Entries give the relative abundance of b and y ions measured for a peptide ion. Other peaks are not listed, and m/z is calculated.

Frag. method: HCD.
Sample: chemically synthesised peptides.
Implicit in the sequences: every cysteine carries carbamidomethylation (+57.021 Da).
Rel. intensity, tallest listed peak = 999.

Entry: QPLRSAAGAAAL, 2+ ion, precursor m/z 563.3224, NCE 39
132.102 999 y1
203.139 884 y2
226.119 173 b2
274.176 77 y3
362.709 58 b7 2+
462.257 77 b10 2+
495.304 58 b4
497.775 135 b11 2+
582.336 77 b5
653.373 77 b6
724.410 173 b7
781.432 96 b8
787.442 58 y9
852.469 403 b9
900.526 96 y10
923.506 442 b10
994.543 173 b11

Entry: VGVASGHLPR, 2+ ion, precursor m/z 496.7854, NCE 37
157.097 270 b2
175.119 140 y1
256.166 180 b3
272.172 360 y2
290.172 90 y5 2+
327.203 20 b4
333.688 200 y6 2+
369.206 290 y7 2+
385.256 160 y3
418.741 70 y8 2+
447.251 120 y9 2+
522.315 120 y4
579.336 330 y5
608.315 30 b7
666.368 739 y6
721.399 10 b8
737.405 999 y7
836.474 120 y8
893.495 350 y9

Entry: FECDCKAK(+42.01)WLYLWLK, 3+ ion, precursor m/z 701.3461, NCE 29
147.113 170 y1
260.197 210 y2
277.118 480 b2
437.149 50 b3
446.276 260 y3
541.226 60 b8 2+
552.176 20 b4
559.360 190 y4
596.350 20 y8 2+
634.265 100 b9 2+
690.807 90 b10 2+
695.916 20 y10 2+
712.207 20 b5
722.424 410 y5
772.339 40 b11 2+
775.931 260 y11 2+
833.445 260 y12 2+
835.508 300 y6
840.302 10 b6
911.339 50 b7
913.460 999 y13 2+
977.981 260 y14 2+
978.463 420 b14 2+
1021.587 270 y7
1081.444 110 b8
1191.693 90 y8
1262.730 100 y9
1267.523 60 b9
1380.608 60 b10
1390.825 20 y10

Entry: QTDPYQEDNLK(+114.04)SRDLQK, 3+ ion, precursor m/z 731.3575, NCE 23
147.113 50 y1
230.114 170 b2
345.140 110 b3
388.255 40 y3
608.344 110 y9 2+
665.857 170 y10 2+
730.379 420 y11 2+
794.408 390 y12 2+
875.940 120 y13 2+
924.466 999 y14 2+
959.451 40 b15 2+
981.979 569 y15 2+
1032.503 170 y16 2+

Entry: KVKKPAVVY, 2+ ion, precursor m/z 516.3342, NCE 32
182.081 310 y1
228.171 90 b2
281.150 360 y2
326.729 20 b6 2+
356.266 80 b3
376.263 340 b7 2+
425.797 999 b8 2+
452.287 20 y8 2+
484.361 100 b4
548.308 150 y5
652.450 80 b6
676.403 90 y6
751.519 480 b7
804.498 330 y7
850.587 210 b8
903.566 180 y8

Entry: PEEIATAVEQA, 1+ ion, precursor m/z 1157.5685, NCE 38
218.114 20 y2
227.103 500 b2
356.145 999 b3
469.229 190 b4
540.266 80 b5
641.314 20 b6
712.351 10 b7

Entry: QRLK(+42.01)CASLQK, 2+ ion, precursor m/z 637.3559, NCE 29
147.113 559 y1
275.171 410 y2
285.167 60 b2
388.255 190 y3
443.732 230 b7 2+
475.287 90 y4
568.357 120 b4
728.387 110 b5
799.424 250 b6
886.456 589 b7
999.540 999 b8
1127.599 799 b9
1145.646 130 y9

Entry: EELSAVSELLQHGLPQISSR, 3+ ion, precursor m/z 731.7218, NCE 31
175.119 20 y1
259.092 539 b2
262.151 20 y2
344.193 80 y6 2+
349.183 100 y3
372.177 70 b3
459.209 20 b4
462.267 70 y4
497.775 110 y9 2+
530.246 10 b5
561.804 50 y10 2+
590.326 20 y5
618.346 140 y11 2+
674.888 170 y12 2+
687.378 819 y6
739.410 110 y13 2+
782.926 999 y14 2+
800.462 80 y7
832.460 679 y15 2+
857.484 450 y8
867.979 529 y16 2+
911.495 809 y17 2+
968.037 380 y18 2+
994.543 420 y9
1122.601 220 y10
1235.686 80 y11
1348.770 20 y12

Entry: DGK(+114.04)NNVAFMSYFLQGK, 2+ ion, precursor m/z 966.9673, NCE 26
204.134 290 y2
332.193 210 y3
415.194 440 b3
445.277 230 y4
529.237 110 b4
592.345 140 y5
643.279 130 b5
742.348 500 b6
755.409 100 y6
813.385 230 b7
842.441 360 y7
880.943 70 y14 2+
960.453 120 b8
973.481 380 y8
1091.494 140 b9
1120.550 430 y9
1191.587 999 y10
1290.655 200 y11
1341.589 70 b11
1404.698 180 y12
1488.658 60 b12
1518.741 200 y13

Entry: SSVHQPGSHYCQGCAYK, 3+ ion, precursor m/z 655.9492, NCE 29
147.113 130 y1
175.071 70 b2
310.176 120 y2
381.213 20 y3
411.199 200 b4
459.215 160 b9 2+
525.213 40 y8 2+
539.257 310 b5
540.747 50 b10 2+
541.244 40 y4
593.742 110 y9 2+
598.265 160 y5
620.762 40 b11 2+
637.258 40 y10 2+
665.769 60 y11 2+
684.791 50 b12 2+
693.331 20 b7
713.302 50 b13 2+
714.295 999 y12 2+
726.324 80 y6
778.324 70 y13 2+
780.363 50 b8
793.317 100 b14 2+
828.836 120 b15 2+
846.854 230 y14 2+
886.355 220 y7
896.388 60 y15 2+
910.367 20 b16 2+
917.422 60 b9
1049.418 220 y8
1427.583 90 y12